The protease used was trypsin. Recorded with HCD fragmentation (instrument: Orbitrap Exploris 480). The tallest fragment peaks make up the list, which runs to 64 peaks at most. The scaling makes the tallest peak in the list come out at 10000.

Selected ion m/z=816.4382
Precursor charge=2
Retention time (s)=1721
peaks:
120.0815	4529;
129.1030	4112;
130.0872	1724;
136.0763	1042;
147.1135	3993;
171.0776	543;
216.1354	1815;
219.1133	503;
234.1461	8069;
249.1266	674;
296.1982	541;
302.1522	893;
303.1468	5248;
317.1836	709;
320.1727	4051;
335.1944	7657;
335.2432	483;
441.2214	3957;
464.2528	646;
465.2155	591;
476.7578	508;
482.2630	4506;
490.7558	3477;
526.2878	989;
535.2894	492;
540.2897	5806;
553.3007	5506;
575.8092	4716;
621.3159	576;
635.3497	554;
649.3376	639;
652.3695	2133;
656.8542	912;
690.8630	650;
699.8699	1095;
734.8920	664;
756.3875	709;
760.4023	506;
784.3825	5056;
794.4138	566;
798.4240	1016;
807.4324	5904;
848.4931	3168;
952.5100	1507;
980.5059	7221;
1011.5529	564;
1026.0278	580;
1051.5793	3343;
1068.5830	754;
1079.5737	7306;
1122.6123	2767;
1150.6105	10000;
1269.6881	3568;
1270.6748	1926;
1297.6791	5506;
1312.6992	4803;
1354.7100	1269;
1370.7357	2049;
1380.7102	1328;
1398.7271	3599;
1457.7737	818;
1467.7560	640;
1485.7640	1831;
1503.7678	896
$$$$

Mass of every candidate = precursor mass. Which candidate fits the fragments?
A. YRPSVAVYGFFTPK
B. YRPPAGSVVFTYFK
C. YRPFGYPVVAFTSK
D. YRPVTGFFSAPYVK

The answer is C, YRPFGYPVVAFTSK.

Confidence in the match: 0.99
Explained peaks: {"imm F": 120.0815, "y1-H2O": 129.1030, "y1-NH3": 130.0872, "imm Y": 136.0763, "y1": 147.1135, "y2-H2O": 216.1354, "internal AF": 219.1133, "y2": 234.1461, "internal FT": 249.1266, "internal PVV": 296.1982, "internal PFG": 302.1522, "b2-NH3": 303.1468, "y3-H2O": 317.1836, "b2": 320.1727, "y3": 335.1944, "b7 2+": 441.2214, "y4-H2O": 464.2528, "internal PFGY": 465.2155, "y4": 482.2630, "b8 2+": 490.7558, "y5-H2O": 535.2894, "b9 2+": 540.2897, "y5": 553.3007, "b10 2+": 575.8092, "b5": 621.3159, "y6-NH3": 635.3497, "b11 2+": 649.3376, "y6": 652.3695, "y12 2+": 656.8542, "b12-H2O 2+": 690.8630, "b12 2+": 699.8699, "a6": 756.3875, "b6": 784.3825, "p-H2O 2+": 807.4324, "y8": 848.4931, "a8": 952.5100, "b8": 980.5059, "y9": 1011.5529, "a9": 1051.5793, "y10": 1068.5830, "b9": 1079.5737, "a10": 1122.6123, "b10": 1150.6105, "a11": 1269.6881, "b11": 1297.6791, "y12": 1312.6992, "a12": 1370.7357, "b12-H2O": 1380.7102, "b12": 1398.7271, "a13": 1457.7737, "b13-H2O": 1467.7560, "b13": 1485.7640}